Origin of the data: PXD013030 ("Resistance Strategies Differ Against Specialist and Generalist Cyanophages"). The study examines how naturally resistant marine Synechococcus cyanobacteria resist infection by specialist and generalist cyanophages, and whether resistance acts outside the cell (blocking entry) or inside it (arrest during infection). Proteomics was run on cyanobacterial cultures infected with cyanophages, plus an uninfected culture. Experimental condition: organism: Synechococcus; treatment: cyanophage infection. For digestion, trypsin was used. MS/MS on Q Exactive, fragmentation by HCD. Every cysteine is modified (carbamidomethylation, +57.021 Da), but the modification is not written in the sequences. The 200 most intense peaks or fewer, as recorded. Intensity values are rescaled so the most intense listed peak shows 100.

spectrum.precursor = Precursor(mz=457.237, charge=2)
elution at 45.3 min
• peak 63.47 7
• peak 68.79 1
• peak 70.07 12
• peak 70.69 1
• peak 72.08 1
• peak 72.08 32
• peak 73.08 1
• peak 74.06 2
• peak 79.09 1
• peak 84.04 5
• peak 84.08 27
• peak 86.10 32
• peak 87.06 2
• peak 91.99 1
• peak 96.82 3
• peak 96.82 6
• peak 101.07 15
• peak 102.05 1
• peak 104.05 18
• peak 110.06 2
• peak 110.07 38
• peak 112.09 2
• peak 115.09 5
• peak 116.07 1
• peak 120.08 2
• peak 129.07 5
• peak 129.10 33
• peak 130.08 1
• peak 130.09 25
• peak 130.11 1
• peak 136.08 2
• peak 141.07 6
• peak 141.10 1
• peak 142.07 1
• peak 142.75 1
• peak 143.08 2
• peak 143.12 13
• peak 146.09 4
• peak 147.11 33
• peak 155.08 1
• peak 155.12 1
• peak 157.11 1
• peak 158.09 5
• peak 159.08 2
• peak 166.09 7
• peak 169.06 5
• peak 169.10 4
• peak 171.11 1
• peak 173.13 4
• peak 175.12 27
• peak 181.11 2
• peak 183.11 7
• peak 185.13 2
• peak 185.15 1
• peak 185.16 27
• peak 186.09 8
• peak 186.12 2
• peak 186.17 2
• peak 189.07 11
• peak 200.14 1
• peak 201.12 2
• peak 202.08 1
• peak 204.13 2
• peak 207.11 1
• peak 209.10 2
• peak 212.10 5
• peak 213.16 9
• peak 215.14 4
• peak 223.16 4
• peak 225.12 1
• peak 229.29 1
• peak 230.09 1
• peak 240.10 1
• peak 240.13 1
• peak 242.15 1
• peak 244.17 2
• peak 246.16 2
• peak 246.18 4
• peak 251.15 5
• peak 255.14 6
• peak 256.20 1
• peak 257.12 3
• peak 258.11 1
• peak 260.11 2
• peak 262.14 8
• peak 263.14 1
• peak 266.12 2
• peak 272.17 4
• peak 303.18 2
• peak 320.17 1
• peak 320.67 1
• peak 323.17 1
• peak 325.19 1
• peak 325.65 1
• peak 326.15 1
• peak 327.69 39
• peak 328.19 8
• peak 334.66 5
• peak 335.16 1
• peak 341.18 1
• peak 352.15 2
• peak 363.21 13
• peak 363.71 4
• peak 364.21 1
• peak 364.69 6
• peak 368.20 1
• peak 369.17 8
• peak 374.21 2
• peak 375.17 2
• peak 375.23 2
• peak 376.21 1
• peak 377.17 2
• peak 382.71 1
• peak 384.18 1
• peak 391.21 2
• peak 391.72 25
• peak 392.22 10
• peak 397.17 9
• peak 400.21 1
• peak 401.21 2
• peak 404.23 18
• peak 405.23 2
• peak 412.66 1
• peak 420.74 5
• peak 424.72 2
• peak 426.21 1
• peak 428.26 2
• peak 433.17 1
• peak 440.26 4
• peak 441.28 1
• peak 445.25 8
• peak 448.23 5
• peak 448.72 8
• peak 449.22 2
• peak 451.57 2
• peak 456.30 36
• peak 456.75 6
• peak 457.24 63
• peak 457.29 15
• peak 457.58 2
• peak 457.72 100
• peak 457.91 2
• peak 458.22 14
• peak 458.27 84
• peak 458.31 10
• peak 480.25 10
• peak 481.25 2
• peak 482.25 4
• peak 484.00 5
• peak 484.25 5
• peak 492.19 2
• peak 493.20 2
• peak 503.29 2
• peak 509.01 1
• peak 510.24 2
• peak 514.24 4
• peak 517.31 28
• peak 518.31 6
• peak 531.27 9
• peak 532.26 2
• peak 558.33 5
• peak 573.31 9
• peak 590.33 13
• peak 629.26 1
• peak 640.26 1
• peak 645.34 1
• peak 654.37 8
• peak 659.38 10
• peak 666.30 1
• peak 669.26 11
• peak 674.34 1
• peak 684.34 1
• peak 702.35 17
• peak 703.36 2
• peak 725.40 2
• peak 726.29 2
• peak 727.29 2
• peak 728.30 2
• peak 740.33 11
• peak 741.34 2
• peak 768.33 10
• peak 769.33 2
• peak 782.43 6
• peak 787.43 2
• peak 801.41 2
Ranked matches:
#1 MGAHLTQR (prob. 0.99)
Modified residues: none | Molecular formula: C37H64N14O11S | Theoretical neutral mass: 912.4600 Da | Share of listed intensity explained: 33% | Backbone bonds with an ion: 7 of 7 | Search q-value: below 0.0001 | Order not shown by the fragments: none
Fragment assignments: Imm-T 74.06 | Imm-Q-NH3 84.04 | Imm-L/I 86.10 | Imm-Q 101.07 | Imm-M 104.05 | Imm-H 110.07 | Imm-R-NH3 112.09 | y1-H2O 157.11 | y1-NH3 158.09 | y1 175.12 | b2 189.07 | b3 260.11 | int GAH 266.12 | y2 303.18 | y5++ 327.69 | y5++ 13C 328.19 | y6++ 363.21 | y6++ 13C 363.71 | a4 369.17 | y7-H2O++ 382.71 | y7++ 391.72 | y7++ 13C 392.22 | b4 397.17 | y3 404.23 | y3 13C 405.23 | parent-NH3++ 448.72 | parent-NH3++ 13C 449.22 | parent++ 457.24 | a5 482.25 | b5 510.24 | y4 517.31 | y4 13C 518.31 | y5 654.37 | y6 725.40 | y7 782.43